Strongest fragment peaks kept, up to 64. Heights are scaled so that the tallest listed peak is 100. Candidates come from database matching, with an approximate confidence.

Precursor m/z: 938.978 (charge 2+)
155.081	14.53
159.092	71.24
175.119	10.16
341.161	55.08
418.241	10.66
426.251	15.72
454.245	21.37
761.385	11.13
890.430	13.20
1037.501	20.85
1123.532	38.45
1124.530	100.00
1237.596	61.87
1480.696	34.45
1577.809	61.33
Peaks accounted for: y1 +R = 175.12, y4 +TAA = 418.24, y7 +Q(+0.98)VD = 761.39, y8 +E = 890.43, y9 +F = 1037.50, y10 +S = 1124.53, y11 +I = 1237.60, y13 +GW = 1480.70, int PG = 155.08, int PGW = 341.16, int IPGW = 454.25, imm(W) = 159.09
Peptide: VSIPGWISFEQ(+0.98)VDTAAR, 95%
Modified residues: deamidation on Q11; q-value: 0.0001; Precursor neutral mass: 1875.941 Da

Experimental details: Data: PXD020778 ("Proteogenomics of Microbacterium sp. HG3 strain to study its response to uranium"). The origin of the sample is Microbacterium sp. Proteins were separated by SDS-PAGE, gel bands were excised and digested with trypsin, and peptides were analysed by nanoLC-MS/MS with a 180-min gradient on a Q Exactive HF. The sample: strain: HG3. The protein sample was treated with trypsin for digestion. What were the spectra measured on? Q Exactive HF.